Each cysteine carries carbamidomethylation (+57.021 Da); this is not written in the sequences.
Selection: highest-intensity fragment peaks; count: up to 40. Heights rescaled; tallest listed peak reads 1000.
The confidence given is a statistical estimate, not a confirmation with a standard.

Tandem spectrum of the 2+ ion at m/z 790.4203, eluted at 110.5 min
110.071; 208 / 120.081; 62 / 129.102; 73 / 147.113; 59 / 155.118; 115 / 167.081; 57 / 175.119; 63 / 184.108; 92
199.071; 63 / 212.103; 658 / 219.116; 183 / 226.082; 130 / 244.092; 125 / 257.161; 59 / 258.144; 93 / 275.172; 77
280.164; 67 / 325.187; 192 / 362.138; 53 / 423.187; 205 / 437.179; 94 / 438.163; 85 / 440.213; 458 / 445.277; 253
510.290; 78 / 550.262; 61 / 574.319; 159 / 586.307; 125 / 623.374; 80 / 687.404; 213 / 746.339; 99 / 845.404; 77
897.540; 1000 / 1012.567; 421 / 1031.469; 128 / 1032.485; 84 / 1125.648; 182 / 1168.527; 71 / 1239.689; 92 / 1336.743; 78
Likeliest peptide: ENPNLDPILEGIQK
Est. probability: 0.50
Alternative assignments: ENPNLDPILEGLQK [0.50]
Peak labels for the first candidate:
  129.102 y1-H2O
  147.113 y1
  184.108 int. NP-CO
  212.103 int. NP
  226.082 b2-H2O
  244.092 b2
  257.161 y2-H2O
  258.144 y2-NH3
  275.172 y2
  325.187 int. PNL
  437.179 b4-H2O
  438.163 b4-NH3
  440.213 int. PNLD
  445.277 y4
  510.290 int. PILEG
  550.262 b5-H2O
  574.319 y5
  623.374 int. PILEGI
  687.404 y6
  897.540 y8
  1012.567 y9
  1125.648 y10
  1239.689 y11
  1336.743 y12

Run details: Recorded for this sample: organism: Helicobacter pylori. The proteins were cleaved with trypsin.